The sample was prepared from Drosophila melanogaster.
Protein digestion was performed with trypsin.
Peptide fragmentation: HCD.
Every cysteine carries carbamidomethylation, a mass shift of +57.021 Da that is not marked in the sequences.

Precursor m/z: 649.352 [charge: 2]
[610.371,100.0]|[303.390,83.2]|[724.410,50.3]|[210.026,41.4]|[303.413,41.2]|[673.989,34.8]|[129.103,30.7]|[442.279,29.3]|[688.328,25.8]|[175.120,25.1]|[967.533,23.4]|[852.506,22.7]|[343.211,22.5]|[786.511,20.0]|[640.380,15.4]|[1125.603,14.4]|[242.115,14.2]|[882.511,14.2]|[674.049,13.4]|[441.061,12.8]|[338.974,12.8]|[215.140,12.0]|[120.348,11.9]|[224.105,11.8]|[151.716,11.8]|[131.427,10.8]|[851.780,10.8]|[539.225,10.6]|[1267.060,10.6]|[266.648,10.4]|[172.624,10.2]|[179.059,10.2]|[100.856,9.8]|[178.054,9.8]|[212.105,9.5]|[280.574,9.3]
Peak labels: 175.12 (y1+ +R) | 442.28 (y4+ +PGL) | 610.37 (y6+ +PA) | 724.41 (y7+ +N) | 852.51 (y8+ +K) | 967.53 (y9+ +D) | 1125.60 (y11+ +SA) | 688.33 (b7+) | 242.12 (b3-H2O+)
Best hit: ATSADKNPAPGLR - 0.99
Molecular formula: C54H92N18O19 | Matched intensity: 38% | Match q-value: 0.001 | Species: Drosophila melanogaster | Neutral mass: 1296.689 Da | Cleavage: one end was not made by the enzyme | Order not shown by the fragments: A1-T2, S3-A4, P8-A9, P10-L12